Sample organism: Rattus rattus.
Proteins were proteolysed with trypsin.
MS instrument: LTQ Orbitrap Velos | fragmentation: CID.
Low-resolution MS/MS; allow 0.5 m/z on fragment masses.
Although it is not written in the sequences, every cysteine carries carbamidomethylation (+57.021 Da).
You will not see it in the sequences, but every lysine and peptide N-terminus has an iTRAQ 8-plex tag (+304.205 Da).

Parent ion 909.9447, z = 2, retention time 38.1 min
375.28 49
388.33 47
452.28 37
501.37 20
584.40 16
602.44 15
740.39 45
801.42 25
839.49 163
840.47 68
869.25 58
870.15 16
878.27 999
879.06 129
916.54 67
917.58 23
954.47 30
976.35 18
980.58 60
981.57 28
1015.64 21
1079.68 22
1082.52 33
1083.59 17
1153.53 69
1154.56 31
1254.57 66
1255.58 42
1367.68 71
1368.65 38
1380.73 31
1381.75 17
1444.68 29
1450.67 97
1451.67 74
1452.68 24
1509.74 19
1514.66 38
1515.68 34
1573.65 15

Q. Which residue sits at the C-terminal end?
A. R = arginine.

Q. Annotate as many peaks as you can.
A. {"375.28": "y3 +EAR", "740.39": "y6 +SYD", "839.49": "y7 +V", "954.47": "y8 +D", "1082.52": "y9 +Q", "1153.53": "y10 +A", "1254.57": "y11 +T", "1367.68": "y12 +L", "452.28": "b1 +M(ox)", "980.58": "b6", "1079.68": "b7 +V", "1444.68": "b10 +SYD", "840.47": "y7 iso1", "981.57": "b6 iso1", "1083.59": "y9 iso1", "1154.56": "y10 iso1", "1255.58": "y11 iso1", "1368.65": "y12 iso1"}

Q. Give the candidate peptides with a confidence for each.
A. M(ox)LTAQDVSYDEAR
How sure: 99%

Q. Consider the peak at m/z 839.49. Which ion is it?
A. m/z 839.49 is assigned as y7, that is, the last 7 residues (VSYDEAR), charge 1+.

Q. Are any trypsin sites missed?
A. No, none.